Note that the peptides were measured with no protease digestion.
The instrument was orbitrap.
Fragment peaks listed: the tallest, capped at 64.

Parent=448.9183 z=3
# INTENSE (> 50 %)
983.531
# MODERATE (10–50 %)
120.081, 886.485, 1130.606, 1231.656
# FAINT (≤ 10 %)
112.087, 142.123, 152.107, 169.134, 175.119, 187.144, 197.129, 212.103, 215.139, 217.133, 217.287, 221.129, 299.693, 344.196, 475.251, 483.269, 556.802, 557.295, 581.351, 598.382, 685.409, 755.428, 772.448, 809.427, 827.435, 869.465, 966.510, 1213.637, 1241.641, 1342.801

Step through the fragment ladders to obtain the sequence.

The precursor has m/z 448.9183 and charge 3+, which gives a neutral mass of 1343.733 Da.

y ladder as read from the C-terminus, with water plus a proton (19.018) as the base:
y1 175.119: +156.101 = R
y ion 598.382: +423.263 = an unread stretch
y ion 685.409: +87.027 = S
y ion 772.448: +87.039 = S
y ion 886.485: +114.037 = N
y ion 983.531: +97.046 = P
y ion 1130.606: +147.075 = F
y ion 1231.656: +101.050 = T
Last y -> MH+ (whole peptide): 113.08 = L/I

These singly charged ions give only part of the sequence: LTFPNSS<gap 423.263>R. L stands for leucine or isoleucine, which have the same mass.

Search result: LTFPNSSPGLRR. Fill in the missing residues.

423.263: PGLR, 423.259 by calculation
The whole peptide comes to 1343.731 Da, against 1343.733 measured.

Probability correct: 0.99
Peak assignments: 983.531 [y9]; 1130.606 [y10]; 1231.656 [y11]; 120.081 [imm. F]; 886.485 [y8]; 966.510 [y9-NH3]; 187.144 [a2]; 215.139 [b2]; 772.448 [y7]; 175.119 [y1]; 869.465 [y8-NH3]; 197.129 [b2-H2O]; 581.351 [y5-NH3]; 212.103 [internal PN]; 598.382 [y5]; 557.295 [y10-NH3++]; 483.269 [y9-H2O++]; 344.196 [b3-H2O]; 556.802 [y10-H2O++]; 299.693 [y5++]; 1213.637 [y11-H2O]; 685.409 [y6]; 112.087 [imm. R-NH3]